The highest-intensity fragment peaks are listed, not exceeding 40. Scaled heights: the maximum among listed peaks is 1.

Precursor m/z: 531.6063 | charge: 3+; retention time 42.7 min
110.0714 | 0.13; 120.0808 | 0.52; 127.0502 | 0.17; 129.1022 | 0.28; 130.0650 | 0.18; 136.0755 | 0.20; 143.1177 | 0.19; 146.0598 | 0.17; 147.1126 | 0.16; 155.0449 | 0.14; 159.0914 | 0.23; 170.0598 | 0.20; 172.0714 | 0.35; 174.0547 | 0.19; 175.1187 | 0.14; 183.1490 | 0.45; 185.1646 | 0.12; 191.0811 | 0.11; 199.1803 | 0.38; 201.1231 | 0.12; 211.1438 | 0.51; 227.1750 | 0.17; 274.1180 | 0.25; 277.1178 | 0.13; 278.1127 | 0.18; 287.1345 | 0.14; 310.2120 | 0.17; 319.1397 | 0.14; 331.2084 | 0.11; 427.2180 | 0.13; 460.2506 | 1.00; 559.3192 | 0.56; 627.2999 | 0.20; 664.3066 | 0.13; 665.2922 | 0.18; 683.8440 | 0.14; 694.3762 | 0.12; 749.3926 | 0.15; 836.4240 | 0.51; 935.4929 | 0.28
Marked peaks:
- y4, 460.25
- y5, 559.32
- y6, 749.39
- y7, 836.42
- y8, 935.49
- b2, 172.07
- b3, 319.14
- y2-NH3, 287.13
- b2-NH3, 155.04
- int PL-CO, 183.15
- int PL, 211.14
- int FE, 277.12
- int SW[Trp->Kynurenin], 278.11
- int PLV, 310.21
- immonium F, 120.08
- immonium W, 159.09
Peptide candidates:
- GNFEPLVSW[Trp->Kynurenin]VGVRE: 0.90
Calculated mass: 1591.7995 Da
Precursor mass error: -1.5 ppm
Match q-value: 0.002
Neutral mass: 1591.797 Da

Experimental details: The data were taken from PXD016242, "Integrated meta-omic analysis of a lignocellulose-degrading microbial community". Proteins were digested with trypsin. Fragment spectra were generated by HCD and measured on Q Exactive.